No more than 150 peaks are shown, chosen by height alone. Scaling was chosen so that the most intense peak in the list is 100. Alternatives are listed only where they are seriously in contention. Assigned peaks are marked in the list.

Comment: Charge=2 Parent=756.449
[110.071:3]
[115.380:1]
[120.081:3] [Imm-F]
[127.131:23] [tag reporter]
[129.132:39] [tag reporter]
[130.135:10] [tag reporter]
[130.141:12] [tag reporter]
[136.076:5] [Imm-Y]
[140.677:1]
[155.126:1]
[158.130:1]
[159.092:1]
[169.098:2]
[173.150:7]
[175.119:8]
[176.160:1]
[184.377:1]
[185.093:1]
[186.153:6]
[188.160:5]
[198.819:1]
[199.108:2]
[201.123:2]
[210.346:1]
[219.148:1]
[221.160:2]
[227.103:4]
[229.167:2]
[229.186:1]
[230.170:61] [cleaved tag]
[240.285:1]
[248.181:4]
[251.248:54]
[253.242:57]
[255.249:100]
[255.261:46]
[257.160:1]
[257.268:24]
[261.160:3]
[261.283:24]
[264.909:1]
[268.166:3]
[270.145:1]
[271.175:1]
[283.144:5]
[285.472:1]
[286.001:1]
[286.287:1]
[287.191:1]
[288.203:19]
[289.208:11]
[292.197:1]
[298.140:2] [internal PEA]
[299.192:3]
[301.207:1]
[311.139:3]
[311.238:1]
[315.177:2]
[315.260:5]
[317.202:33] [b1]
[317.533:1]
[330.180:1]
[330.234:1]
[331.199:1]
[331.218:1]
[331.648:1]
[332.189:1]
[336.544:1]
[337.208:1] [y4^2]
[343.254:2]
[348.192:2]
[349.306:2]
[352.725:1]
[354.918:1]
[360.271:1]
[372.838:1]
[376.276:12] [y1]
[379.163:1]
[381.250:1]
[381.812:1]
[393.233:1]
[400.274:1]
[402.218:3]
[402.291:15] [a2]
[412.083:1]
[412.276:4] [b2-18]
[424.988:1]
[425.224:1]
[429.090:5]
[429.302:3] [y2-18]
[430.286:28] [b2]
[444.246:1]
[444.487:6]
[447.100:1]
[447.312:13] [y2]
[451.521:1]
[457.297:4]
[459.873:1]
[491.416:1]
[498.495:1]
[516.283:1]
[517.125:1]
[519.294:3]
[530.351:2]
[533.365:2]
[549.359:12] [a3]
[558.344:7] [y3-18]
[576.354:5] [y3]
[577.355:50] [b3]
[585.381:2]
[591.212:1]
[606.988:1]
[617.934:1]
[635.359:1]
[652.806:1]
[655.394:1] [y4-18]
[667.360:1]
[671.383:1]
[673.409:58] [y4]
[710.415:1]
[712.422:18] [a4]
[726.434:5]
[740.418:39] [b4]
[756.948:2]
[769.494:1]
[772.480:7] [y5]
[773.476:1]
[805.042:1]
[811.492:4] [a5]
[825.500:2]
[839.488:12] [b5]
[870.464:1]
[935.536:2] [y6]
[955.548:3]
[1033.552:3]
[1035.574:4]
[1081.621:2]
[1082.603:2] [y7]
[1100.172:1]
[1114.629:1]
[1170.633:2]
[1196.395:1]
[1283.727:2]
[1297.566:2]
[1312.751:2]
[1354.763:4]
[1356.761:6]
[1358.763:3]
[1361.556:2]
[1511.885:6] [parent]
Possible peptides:
#1 [TMT6plex]-SIFYVPEAK[TMT6plex] | 99%
Elemental formula: C67[13C]8H116N12[15N]2O18
Bond coverage: 8 of 8
Measured neutral mass: 1510.883 Da

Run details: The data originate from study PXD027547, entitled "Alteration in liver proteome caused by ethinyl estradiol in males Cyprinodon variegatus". The sample was taken from Cyprinodon variegatus. The sample: run type: fraction series; material: liver; sex: male; TMT mix: 5 ethinyl estradiol 100 ng/L pools and 5 solvent control (DMSO) pools; time: 7 days exposure. Cleaved with trypsin. Instrument of acquisition: LTQ Orbitrap Elite.